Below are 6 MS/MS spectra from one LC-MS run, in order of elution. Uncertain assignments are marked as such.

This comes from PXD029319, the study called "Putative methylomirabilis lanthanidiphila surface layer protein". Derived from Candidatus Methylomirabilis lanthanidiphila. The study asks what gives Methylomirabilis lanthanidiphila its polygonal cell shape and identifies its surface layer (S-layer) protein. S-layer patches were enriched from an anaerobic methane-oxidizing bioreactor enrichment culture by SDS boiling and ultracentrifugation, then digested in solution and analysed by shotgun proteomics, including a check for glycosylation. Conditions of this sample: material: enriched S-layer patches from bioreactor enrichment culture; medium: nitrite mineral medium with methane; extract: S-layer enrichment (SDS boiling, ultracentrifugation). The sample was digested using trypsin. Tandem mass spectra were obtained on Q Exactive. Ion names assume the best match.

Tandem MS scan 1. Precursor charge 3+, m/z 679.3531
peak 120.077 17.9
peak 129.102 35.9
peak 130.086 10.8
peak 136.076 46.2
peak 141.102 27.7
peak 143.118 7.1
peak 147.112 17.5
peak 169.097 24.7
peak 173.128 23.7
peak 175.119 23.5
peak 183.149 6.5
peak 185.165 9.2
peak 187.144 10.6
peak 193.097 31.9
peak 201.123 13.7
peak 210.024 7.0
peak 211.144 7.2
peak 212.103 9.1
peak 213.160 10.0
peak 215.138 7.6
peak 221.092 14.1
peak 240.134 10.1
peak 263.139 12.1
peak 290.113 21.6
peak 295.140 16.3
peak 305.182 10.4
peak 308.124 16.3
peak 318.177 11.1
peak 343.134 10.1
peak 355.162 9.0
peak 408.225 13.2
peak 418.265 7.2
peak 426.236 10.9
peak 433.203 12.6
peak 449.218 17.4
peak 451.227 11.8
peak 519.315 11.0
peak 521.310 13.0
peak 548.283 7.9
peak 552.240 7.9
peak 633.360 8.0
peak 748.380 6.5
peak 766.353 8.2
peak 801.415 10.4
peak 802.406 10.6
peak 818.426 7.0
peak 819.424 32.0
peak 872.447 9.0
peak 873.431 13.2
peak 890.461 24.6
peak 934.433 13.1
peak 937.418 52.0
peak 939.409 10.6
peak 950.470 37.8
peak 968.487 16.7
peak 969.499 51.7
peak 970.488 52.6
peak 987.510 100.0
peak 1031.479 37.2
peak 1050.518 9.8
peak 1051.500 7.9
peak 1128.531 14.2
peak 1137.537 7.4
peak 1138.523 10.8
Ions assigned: none
ID: no peptide assigned

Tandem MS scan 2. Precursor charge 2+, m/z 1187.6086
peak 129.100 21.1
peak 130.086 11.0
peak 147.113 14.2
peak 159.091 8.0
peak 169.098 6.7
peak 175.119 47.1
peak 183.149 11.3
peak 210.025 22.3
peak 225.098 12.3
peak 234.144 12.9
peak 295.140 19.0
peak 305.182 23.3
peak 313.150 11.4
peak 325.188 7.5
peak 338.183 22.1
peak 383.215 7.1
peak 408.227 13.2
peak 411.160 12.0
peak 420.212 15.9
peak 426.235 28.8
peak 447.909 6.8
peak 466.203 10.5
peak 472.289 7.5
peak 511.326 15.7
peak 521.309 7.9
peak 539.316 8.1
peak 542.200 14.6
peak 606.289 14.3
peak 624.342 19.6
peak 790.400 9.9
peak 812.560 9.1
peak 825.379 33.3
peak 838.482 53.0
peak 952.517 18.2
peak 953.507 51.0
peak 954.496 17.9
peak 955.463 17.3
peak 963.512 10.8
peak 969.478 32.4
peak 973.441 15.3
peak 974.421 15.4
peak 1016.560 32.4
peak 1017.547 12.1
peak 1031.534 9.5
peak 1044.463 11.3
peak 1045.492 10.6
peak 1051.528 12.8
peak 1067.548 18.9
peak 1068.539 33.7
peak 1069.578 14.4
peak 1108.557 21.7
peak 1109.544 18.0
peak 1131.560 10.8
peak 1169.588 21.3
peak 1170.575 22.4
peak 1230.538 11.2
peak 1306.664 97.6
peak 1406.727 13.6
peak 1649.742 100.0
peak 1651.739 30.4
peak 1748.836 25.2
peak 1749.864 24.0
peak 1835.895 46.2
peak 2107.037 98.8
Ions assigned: {"y1 +R": 175.12, "y2 +Y": 338.18, "y5 +GTK": 624.34, "y7 +TL": 838.48, "y8 +N[Deamidated]": 953.51, "y9 +D": 1068.54, "y13": 1406.73, "y18": 1748.84, "y19 +S": 1835.90, "b3 +LPN": 325.19, "b4 +T": 426.24, "b5 +L": 539.32, "b12": 1067.55, "b15 +PAA": 1306.66, "b4-18": 408.23, "b5-18": 521.31, "a2": 183.15, "a5": 511.33, "internal PNT-18": 295.14, "internal PNT": 313.15}
ID: LPNTLSGGGGNVPAADN[Deamidated]TLGTKYR
How sure: 0.55
Also possible: LPNTLSGGGGN[Deamidated]VPAADNTLGTKYR 0.30
Too few site-determining ions to place the modification firmly.

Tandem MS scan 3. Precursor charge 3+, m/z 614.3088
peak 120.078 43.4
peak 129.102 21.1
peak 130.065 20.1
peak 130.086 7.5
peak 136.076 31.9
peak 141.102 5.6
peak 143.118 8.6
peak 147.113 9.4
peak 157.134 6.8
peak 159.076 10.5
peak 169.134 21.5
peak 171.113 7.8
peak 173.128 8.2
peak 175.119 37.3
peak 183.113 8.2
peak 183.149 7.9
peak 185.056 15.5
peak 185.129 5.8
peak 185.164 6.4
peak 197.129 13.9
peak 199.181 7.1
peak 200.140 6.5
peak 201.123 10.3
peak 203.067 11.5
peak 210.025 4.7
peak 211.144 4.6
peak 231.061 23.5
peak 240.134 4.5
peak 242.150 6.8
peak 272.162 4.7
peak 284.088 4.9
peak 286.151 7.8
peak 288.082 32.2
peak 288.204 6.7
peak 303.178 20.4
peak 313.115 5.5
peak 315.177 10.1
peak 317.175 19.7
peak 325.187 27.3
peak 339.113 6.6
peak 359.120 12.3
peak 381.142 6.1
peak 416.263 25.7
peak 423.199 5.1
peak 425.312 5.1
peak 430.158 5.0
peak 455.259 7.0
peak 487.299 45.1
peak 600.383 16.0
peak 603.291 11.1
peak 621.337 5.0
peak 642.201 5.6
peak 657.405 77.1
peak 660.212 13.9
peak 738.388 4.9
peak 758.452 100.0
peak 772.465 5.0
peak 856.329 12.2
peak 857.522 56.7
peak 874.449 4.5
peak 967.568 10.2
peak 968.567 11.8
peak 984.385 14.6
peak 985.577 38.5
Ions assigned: {"y1 +R": 175.12, "y3 +GA": 303.18, "y4 +L": 416.26, "y5 +A": 487.30, "y6 +L": 600.38, "y7 +G": 657.41, "y8 +T": 758.45, "y9 +V": 857.52, "y10 +Q": 985.58, "b2 +DD": 231.06, "b3 +G": 288.08, "b4 +A": 359.12, "b7 +T[Formyl]GD": 660.21, "b9 +PV": 856.33, "b10 +Q": 984.39, "y3-17": 286.15, "y10-18": 967.57, "b7-18": 642.20, "a2": 203.07, "internal GL-28": 143.12, "internal LA-28": 157.13, "internal TG": 159.08, "internal PV-28": 169.13, "internal GL": 171.11, "internal VT-28": 173.13, "internal VT-18": 183.11, "internal LA": 185.13, "internal PV": 197.13, "internal VT": 201.12, "internal GLA": 242.15, "internal TGL": 272.16, "internal PVQ": 325.19, "y10-18 iso1": 968.57}
ID: DDGAT[Formyl]GDPVQVTGLALGAR
How sure: 0.85
Also possible: none

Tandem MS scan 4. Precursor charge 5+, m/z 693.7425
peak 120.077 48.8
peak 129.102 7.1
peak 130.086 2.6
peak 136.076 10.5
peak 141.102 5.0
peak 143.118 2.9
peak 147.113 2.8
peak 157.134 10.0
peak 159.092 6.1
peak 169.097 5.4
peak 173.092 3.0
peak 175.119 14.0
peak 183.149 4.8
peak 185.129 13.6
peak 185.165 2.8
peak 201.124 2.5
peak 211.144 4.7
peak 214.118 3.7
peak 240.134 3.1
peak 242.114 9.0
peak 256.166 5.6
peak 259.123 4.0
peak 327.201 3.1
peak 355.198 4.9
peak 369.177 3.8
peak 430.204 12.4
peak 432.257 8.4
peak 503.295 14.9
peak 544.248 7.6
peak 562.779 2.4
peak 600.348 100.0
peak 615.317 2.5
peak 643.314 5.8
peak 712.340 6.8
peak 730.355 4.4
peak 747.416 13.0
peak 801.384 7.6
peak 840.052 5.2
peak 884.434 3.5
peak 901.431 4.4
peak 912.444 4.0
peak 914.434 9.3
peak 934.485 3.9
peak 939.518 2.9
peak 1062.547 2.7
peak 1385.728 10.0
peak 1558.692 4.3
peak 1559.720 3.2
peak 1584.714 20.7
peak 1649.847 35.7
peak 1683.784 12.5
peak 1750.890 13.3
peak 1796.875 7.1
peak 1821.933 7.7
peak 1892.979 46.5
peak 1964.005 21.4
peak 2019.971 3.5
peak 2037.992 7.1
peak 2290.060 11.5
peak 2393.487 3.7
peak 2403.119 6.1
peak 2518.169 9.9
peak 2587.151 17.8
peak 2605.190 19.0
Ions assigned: {"y1 +R": 175.12, "y4 +ASV": 432.26, "y5 +A": 503.30, "y6 +P": 600.35, "y7 +F": 747.42, "y10 +DSL": 1062.55, "b4": 430.20, "b6 +GG": 544.25, "b7 +V": 643.31, "b8 +S": 730.36, "b9 +A": 801.38, "b24": 2290.06, "b25 +I": 2403.12, "b26 +D": 2518.17, "b27 +S": 2605.19, "b8-18": 712.34, "b10-18": 884.43, "b27-18": 2587.15, "internal GGV": 214.12, "internal PAA": 240.13}
ID: RSADGGVSATTTANPGDPLQANVAIDSLFPAASVR and a calcium ion in place of two protons (+37.947 Da), position not fixed by the fragments
How sure: 0.40
Also possible: none

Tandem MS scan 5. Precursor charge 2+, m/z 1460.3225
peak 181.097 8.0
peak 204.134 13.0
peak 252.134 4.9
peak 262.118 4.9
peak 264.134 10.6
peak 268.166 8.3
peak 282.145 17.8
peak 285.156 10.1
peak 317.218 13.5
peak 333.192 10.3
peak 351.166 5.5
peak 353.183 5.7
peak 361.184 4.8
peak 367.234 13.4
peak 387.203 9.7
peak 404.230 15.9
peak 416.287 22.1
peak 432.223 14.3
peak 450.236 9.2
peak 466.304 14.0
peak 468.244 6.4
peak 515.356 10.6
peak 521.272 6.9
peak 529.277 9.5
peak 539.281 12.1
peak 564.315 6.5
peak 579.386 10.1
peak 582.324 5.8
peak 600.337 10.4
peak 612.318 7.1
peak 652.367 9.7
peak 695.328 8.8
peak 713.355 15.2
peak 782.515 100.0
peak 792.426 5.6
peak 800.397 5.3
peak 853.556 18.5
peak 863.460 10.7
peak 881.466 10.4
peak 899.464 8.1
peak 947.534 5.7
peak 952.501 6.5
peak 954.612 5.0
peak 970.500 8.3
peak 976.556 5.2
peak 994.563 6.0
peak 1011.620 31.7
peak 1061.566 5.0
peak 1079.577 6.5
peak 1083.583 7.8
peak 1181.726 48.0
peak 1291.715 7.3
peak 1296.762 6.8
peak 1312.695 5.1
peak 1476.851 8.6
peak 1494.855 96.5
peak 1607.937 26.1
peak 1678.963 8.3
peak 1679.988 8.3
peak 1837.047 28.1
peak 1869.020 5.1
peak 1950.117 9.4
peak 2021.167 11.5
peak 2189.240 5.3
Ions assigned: {"y2 +GK": 204.13, "y3 +I": 317.22, "y4 +V": 416.29, "y5 +V": 515.36, "y8 +PGL": 782.52, "y9 +A": 853.56, "y11 +GT": 1011.62, "y13 +GI": 1181.73, "y14 +D": 1296.76, "y16 +PT": 1494.86, "y17 +L": 1607.94, "y18 +A": 1678.96, "y20 +GT": 1837.05, "y21 +L": 1950.12, "y22 +A": 2021.17, "y24 +S[Dehydrated]V": 2189.24, "b3 +FGG": 262.12, "b4 +V": 361.18, "b5 +A": 432.22, "b6 +P": 529.28, "b9 +TTS[Dehydrated]": 800.40, "b10 +V": 899.46, "b11 +A": 970.50, "b12 +L": 1083.58, "b15 +GTA": 1312.70, "y16-18": 1476.85, "b7-18": 612.32, "b8-18": 713.36, "a4": 333.19, "a5": 404.23, "internal VAP": 268.17, "internal GGVA": 285.16, "internal PGLV": 367.23, "internal PGLVV": 466.30, "internal PTTS[Dehydrated]V": 468.24, "internal PTTS[Dehydrated]VA": 539.28, "internal PGLVVI": 579.39}
ID: FGGVAPTTS[Dehydrated]VALGTALPTDGIGTAPGLVVIGK
How sure: 0.55
Also possible: FGGVAPT[Dehydrated]TSVALGTALPTDGIGTAPGLVVIGK 0.20; FGGVAPTT[Dehydrated]SVALGTALPTDGIGTAPGLVVIGK 0.15
Too few site-determining ions to place the modification firmly.

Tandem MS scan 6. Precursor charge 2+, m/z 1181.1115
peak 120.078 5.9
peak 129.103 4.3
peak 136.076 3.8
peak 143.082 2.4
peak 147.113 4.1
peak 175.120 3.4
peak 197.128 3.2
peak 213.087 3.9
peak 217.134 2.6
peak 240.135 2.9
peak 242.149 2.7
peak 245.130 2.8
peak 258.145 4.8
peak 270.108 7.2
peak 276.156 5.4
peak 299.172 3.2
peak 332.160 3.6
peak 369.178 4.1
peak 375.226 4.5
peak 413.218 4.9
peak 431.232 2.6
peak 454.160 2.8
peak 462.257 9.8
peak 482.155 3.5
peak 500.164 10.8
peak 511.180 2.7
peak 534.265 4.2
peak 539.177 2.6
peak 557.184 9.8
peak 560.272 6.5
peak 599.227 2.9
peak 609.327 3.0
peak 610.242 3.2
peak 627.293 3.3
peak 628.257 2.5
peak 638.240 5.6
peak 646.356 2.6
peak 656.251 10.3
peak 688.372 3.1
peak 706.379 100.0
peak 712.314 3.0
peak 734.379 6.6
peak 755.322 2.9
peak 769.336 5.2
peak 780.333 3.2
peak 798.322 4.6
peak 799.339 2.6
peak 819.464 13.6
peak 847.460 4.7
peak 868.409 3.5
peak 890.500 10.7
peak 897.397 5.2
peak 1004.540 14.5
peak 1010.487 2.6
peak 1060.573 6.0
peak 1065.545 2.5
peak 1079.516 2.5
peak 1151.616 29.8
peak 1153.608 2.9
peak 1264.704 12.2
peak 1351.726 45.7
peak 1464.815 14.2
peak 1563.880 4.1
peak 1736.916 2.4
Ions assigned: {"y1 +K": 147.11, "y2 +E": 276.16, "y3 +V": 375.23, "y4 +S": 462.26, "y5 +F": 609.33, "y6 +P": 706.38, "y7 +L": 819.46, "y8 +A": 890.50, "y9 +N": 1004.54, "y10 +F": 1151.62, "y11 +I": 1264.70, "y12 +S": 1351.73, "y13 +I": 1464.82, "y14 +V": 1563.88, "b2 +AA": 143.08, "b3 +V": 242.15, "b4 +G": 299.17, "b9": 798.32, "b10 +V": 897.40, "b11 +I": 1010.49, "y1-18": 129.10, "y2-18": 258.15, "y6-18": 688.37, "internal PD": 213.09, "internal PF-28": 217.13, "internal PF": 245.13, "internal GPD": 270.11, "internal PFS": 332.16, "internal VGPD": 369.18, "internal PFSV": 431.23, "internal PDS[Formyl]GD": 500.16, "internal PFSVE": 560.27}
ID: AAVGPDS[Formyl]GDVISIFNALPFSVEK
How sure: 0.85
Also possible: none